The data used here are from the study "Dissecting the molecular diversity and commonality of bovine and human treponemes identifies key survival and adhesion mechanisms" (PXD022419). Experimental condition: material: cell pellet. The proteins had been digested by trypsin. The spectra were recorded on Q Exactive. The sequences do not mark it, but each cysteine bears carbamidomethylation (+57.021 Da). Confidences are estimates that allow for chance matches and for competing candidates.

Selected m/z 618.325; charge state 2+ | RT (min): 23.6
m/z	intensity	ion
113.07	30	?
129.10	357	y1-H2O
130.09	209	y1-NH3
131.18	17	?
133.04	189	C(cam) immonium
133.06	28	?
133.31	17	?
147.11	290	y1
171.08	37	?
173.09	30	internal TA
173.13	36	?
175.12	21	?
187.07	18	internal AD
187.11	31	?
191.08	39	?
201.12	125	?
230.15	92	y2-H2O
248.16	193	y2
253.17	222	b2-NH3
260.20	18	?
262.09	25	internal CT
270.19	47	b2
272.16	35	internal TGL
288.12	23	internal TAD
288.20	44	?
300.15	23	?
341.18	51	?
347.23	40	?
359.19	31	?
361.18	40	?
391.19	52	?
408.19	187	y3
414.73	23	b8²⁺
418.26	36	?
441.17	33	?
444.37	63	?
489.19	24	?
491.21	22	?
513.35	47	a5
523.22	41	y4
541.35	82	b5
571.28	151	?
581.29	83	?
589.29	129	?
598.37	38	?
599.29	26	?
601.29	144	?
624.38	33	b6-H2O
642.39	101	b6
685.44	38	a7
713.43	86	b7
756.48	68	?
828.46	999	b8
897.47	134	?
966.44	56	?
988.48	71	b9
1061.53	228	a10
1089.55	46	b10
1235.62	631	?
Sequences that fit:
#1 LRTGLTADCTK 0.99
PTMs: only the fixed ones
Formula: C50H90N16O18S
Theoretical neutral mass: 1234.6340 Da
Backbone bonds with an ion: 7 of 10
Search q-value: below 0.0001
Precursor neutral mass: 1234.635 Da
Order taken from the database: L1-R2, T3-L5